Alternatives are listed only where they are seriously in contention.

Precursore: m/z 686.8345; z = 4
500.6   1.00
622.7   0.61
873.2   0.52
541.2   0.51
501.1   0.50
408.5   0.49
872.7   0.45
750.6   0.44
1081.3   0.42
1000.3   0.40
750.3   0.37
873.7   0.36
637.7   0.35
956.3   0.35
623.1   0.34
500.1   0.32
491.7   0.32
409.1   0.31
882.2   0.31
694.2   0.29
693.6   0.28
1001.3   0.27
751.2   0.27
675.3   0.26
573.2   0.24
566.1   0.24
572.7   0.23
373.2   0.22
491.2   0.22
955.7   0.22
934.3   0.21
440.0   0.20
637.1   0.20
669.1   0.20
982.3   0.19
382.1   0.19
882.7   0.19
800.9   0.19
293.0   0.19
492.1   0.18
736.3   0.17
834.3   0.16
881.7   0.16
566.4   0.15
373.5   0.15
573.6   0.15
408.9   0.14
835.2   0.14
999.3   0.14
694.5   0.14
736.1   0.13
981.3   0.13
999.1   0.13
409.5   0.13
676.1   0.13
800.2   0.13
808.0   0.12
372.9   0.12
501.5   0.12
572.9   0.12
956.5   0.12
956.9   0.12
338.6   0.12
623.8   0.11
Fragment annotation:
m/z 566.4: y9^2
m/z 623.1: y10^2
m/z 736.3: y12^2
m/z 750.6: b10^2
m/z 800.9: y13^2
m/z 834.3: b5
m/z 873.2: b12^2
m/z 882.2: y14^2
m/z 956.3: y15^2
m/z 981.3: b6
m/z 1000.3: y8
m/z 1001.3: y8 13C
Candidate sequences:
#1 (tmtpro)-DQQSAFYEILNMPNLN(deam)EEQR 0.20
#2 (tmtpro)-DQQSAFYEILNMPN(deam)LNEEQR 0.20
#3 (tmtpro)-DQQSAFYEILNMPNLNEEQ(deam)R 0.20
#4 (tmtpro)-DQQSAFYEILN(deam)MPNLNEEQR 0.15
#5 something else 0.25
The peaks do not settle the modification site.
Measured neutral mass: 2743.309 Da

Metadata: Biological source: Homo sapiens. The proteins underwent trypsin digestion. The measurements used Orbitrap Fusion Lumos as the mass spectrometer and CID for fragmentation. Low-resolution MS/MS; allow 0.5 m/z on fragment masses.